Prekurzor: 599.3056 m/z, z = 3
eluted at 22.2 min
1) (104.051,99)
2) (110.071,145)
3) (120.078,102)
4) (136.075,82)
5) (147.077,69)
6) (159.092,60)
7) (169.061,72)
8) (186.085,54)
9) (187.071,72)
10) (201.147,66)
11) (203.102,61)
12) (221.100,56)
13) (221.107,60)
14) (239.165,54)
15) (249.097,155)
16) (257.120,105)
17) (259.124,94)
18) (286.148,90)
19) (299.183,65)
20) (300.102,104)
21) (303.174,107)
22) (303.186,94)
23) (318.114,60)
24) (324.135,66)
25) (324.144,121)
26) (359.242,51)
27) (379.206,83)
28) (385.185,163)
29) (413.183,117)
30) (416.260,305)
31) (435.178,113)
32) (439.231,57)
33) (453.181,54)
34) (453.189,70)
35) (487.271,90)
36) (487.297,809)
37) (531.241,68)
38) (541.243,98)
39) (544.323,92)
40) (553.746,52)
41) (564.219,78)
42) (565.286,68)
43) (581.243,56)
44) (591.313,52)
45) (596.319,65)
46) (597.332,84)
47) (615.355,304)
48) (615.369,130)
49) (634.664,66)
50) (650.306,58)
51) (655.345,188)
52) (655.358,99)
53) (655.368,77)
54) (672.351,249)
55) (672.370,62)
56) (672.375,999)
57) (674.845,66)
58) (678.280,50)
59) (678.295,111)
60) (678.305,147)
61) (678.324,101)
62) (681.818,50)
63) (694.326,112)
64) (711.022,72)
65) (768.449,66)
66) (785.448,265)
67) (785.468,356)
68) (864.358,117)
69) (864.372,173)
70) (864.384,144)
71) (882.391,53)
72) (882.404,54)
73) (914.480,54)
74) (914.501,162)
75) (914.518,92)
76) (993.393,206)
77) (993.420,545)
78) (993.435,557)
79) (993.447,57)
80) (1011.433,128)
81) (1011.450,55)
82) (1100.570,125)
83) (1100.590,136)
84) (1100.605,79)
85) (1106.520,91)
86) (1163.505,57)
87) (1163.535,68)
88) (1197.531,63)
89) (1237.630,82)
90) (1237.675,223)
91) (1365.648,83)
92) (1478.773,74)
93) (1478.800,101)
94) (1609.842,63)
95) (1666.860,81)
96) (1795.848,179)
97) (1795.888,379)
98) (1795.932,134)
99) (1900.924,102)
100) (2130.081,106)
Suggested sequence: EGMLQHWELGQALRQ (confident, 99%)
Chemical formula: C78H122N24O23S | Theoretical neutral mass: 1794.8835 Da | Matched intensity: 53% | Bond coverage: 13 of 14 | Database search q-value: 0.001 | Protein match: Lysosomal acid phosphatase (ACP2, P11117) | Protein positions: 71-85 | Residues the ladder does not order: L4-Q5
Fragment matches: immonium M at 104.051, immonium H at 110.071, y1 at 147.077, immonium W at 159.092, b2-H2O at 169.061, int(GQ) at 186.085, b2 at 187.071, y2-NH3 at 286.148, b3-H2O at 300.102, y2 at 303.174, b3 at 318.114, int(HW) at 324.144, int(LQH) at 379.206, b4-H2O at 413.183, y3 at 416.260, int(HWE-H2O) at 435.178, int(HWE) at 453.189, y4 at 487.297, b5-H2O at 541.243, int(LQHW) at 565.286, int(QHWE) at 581.243, y5 at 615.355, y6-NH3 at 655.358, y6 at 672.375, y11-NH3++ at 674.845, b6-H2O at 678.305, b12-H2O++ at 681.818, y7-NH3 at 768.449, y7 at 785.468, b7-H2O at 864.384, b7 at 882.391, y8 at 914.501, b8-H2O at 993.420, b8 at 1011.433, y9 at 1100.590, b9-H2O at 1106.520, b10-H2O at 1163.535, y10 at 1237.630, y12 at 1478.773, y13 at 1609.842, y14 at 1666.860, p at 1795.888

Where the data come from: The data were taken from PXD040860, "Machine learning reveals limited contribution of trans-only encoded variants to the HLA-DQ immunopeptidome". The sample derives from Homo sapiens. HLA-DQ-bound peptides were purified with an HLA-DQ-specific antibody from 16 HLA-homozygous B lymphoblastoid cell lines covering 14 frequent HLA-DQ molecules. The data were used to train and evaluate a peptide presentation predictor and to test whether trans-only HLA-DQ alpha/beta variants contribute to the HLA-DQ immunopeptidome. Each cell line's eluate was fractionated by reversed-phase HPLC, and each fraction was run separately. Experimental condition: run type: fraction series; strain: IHW09061; material: HLA-homozygous B lymphoblastoid cells; medium: RPMI with 15% fetal bovine serum and sodium pyruvate; extract: HLA-DQ-bound peptides (SPVL3 antibody affinity eluate); fraction: RP-HPLC fraction 23. Peptides analyzed as is, no protease digest. Measured on TripleTOF 5600.